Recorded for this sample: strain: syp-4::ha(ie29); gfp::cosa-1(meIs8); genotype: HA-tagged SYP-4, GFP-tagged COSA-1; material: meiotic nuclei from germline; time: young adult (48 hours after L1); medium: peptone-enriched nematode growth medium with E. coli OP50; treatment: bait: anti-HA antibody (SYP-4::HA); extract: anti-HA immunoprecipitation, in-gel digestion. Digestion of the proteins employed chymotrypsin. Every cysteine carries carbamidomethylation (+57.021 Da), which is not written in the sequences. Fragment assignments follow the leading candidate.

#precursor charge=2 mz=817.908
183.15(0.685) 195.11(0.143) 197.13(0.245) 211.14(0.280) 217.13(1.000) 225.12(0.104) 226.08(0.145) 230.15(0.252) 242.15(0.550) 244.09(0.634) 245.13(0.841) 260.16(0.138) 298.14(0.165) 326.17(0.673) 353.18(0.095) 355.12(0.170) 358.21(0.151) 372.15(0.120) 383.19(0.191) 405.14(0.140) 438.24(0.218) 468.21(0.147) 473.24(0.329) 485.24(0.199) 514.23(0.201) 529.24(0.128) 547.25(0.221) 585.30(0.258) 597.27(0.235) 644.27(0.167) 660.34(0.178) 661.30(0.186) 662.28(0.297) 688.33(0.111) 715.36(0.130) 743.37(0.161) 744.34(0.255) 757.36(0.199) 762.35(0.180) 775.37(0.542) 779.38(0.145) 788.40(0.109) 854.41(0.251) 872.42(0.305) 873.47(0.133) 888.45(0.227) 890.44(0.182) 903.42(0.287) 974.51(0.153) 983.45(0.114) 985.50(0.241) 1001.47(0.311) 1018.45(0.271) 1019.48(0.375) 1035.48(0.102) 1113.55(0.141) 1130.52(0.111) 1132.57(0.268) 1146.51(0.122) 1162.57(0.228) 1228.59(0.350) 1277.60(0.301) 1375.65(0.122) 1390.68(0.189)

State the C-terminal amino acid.
L/I = leucine or isoleucine.

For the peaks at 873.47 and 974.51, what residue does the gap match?
The two peaks differ by 101.04; this matches threonine (T), residue mass 101.05.

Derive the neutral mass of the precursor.
The neutral mass is 1633.801 Da, from (m/z − 1.00728) × 2.

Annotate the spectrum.
- 260.16: y2 +QL
- 873.47: y7
- 974.51: y8 +T
- 1162.57: y10 +GM
- 1277.60: y11 +D
- 1390.68: y12 +L
- 245.13: b2 +FP
- 358.21: b3 +L
- 473.24: b4 +D
- 661.30: b6 +GM
- 762.35: b7 +T
- 890.44: b8 +K
- 1019.48: b9 +E
- 1132.57: b10 +I
- 1375.65: b12 +QD
- 688.33: b12^2
- 242.15: y2-18
- 485.24: y4-18
- 744.34: b7-18
- 1001.47: b9-18
- 217.13: a2
- 326.17: internal PLD
- 372.15: internal QDQ
- 383.19: internal PLDG
- 405.14: internal DGMT
- 514.23: internal PLDGM

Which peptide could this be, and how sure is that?
1) FPLDGMTKEIQDQL: 90%
2) PFLDGMTKEIQDQL: 5%
The peaks leave doubt about the order of one residue pair.

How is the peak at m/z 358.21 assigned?
The signal at m/z 358.21 corresponds to b3, namely the first 3 residues (FPL), charge 1+.